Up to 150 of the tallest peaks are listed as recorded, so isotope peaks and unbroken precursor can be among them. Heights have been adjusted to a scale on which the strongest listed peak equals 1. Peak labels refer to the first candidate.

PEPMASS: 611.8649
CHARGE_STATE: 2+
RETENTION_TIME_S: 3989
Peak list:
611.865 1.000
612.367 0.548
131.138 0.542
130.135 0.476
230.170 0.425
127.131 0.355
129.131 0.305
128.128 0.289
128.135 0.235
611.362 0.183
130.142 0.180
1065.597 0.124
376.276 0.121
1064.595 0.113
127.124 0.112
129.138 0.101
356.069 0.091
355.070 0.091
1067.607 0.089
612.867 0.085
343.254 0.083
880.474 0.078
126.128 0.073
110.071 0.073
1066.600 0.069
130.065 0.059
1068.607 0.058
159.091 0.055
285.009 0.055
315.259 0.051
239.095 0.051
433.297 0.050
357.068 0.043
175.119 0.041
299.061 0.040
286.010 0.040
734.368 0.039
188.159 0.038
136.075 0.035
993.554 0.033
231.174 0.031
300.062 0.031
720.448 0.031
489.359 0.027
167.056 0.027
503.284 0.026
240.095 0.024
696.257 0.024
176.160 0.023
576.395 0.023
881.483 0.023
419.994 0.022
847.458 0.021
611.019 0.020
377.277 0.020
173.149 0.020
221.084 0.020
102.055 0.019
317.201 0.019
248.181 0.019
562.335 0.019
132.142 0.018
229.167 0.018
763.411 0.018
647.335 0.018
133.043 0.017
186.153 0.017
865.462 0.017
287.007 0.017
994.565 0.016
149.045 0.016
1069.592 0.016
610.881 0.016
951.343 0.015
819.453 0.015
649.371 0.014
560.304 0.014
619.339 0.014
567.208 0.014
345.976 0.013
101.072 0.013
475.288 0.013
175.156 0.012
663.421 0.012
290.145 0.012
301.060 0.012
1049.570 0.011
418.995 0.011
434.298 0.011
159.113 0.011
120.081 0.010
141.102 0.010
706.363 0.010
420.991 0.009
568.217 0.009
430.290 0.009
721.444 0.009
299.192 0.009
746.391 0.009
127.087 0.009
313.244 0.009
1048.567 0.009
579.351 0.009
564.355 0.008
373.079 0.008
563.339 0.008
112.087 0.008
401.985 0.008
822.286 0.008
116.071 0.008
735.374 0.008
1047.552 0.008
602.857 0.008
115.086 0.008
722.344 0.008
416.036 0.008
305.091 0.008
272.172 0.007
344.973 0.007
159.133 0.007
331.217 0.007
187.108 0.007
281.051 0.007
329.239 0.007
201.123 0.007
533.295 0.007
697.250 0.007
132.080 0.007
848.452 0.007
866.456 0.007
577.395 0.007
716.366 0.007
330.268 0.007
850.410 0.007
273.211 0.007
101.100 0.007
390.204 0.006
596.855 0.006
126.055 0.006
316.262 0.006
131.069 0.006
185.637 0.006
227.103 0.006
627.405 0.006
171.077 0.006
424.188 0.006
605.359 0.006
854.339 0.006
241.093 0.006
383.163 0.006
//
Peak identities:
| m/z | ion |
|---|---|
| 126.13 | reporter |
| 127.12 | reporter |
| 127.13 | reporter |
| 128.13 | reporter |
| 128.14 | reporter |
| 129.13 | reporter |
| 129.14 | reporter |
| 130.14 | reporter |
| 130.14 | reporter |
| 131.14 | reporter |
| 132.14 | reporter+i |
| 133.04 | Imm-C(cam) |
| 230.17 | cleaved tag |
| 231.17 | cleaved tag+i |
| 305.09 | int. C[+57.0215]GS |
| 315.26 | a_1 |
| 316.26 | a_1+i |
| 343.25 | b_1 |
| 376.28 | y_1 |
| 377.28 | y_1+i |
| 475.29 | a_2 |
| 489.36 | y_2 |
| 503.28 | b_2 |
| 560.30 | b_3 |
| 576.40 | y_3 |
| 577.40 | y_3+i |
| 602.86 | precursor-18^2 |
| 611.87 | precursor^2 |
| 612.37 | precursor^2+i |
| 612.87 | precursor^2+2i |
| 619.34 | a_4 |
| 647.34 | b_4 |
| 663.42 | y_4 |
| 716.37 | b_5-18 |
| 720.45 | y_5 |
| 734.37 | b_5 |
| 735.37 | b_5+i |
| 819.45 | a_6 |
| 847.46 | b_6 |
| 880.47 | y_6 |
| 881.48 | y_6+i |
Best match: [+229.1629]-LC[+57.0215]GSSLK[+229.1629]
Confidence: 99%
Molecular formula: C47[13C]8H97N11[15N]2O15S | Theoretical neutral mass: 1221.7157 Da | Mass error: -0.4 ppm | Explained intensity: 69% | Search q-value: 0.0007 | Cleavage: one end was not made by the enzyme

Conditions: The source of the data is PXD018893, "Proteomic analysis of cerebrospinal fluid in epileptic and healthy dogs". Sample from Canis lupus familiaris. The sample: material: cerebrospinal fluid. The sample was digested using trypsin. Data were collected on Q Exactive Plus.